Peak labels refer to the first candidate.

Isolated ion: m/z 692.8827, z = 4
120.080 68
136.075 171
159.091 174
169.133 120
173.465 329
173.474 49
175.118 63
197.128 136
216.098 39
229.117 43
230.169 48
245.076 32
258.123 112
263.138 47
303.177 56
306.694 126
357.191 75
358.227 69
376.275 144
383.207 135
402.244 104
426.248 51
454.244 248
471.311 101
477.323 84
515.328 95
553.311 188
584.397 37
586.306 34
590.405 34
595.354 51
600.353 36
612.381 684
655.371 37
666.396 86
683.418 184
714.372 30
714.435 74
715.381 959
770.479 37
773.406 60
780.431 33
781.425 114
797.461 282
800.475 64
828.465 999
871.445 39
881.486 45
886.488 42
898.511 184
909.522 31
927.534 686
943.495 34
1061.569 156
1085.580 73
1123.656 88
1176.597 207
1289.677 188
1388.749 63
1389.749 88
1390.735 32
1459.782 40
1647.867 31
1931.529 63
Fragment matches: imm Y = 136.075 | imm W = 159.091 | int(VP-CO) = 169.133 | y1 = 175.118 | int(VP) = 197.128 | int(TN) = 216.098 | int(DL) = 229.117 | whole tag = 230.169 | int(ED) = 245.076 | int(WA) = 258.123 | y2 = 303.177 | y5^2+ = 306.694 | int(VWA) = 357.191 | b1 = 358.227 | int(PVW) = 383.207 | y3 = 402.244 | int(PVWA) = 454.244 | b2 = 471.311 | y4 = 515.328 | int(PVWAV) = 553.311 | y5-NH3 = 595.354 | b3 = 600.353 | y5 = 612.381 | y6-NH3 = 666.396 | y6 = 683.418 | b4 = 715.381 | y7-NH3 = 780.431 | y7 = 797.461 | a5 = 800.475 | b5 = 828.465 | y8-NH3 = 881.486 | y8 = 898.511 | b6-H2O = 909.522 | b6 = 927.534 | y9 = 1061.569 | b8 = 1123.656 | y10 = 1176.597 | y11 = 1289.677 | y12 = 1388.749 | y12 isotope = 1389.749 | y13 = 1459.782
Sequence: [+229.1629]-QLEDLVPVWAVLDYTNAPLVQR
Match confidence: secure, 99%
Competing matches: none found
Mods: a TMT 6/10/11-plex tag on the N-terminus; Chemical formula: C125[13C]4H203N30[15N]O36; Monoisotopic mass: 2767.5112 Da; Error: -3.4 ppm; Backbone bonds with an ion: 20 of 21; Order not shown by the fragments: P7-V8

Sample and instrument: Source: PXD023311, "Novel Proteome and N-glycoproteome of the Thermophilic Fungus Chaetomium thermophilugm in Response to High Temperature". The sample originates from Thermochaetoides thermophila. Conditions of this sample: strain: CGMCC 3.17990; material: mycelium; medium: CCM medium; time: 3 days growth; temperature: 30, 50 and 55 °C mixed in one TMT set; fraction: 16. Protease used: trypsin. Instrument = Q Exactive Plus; fragmentation = HCD.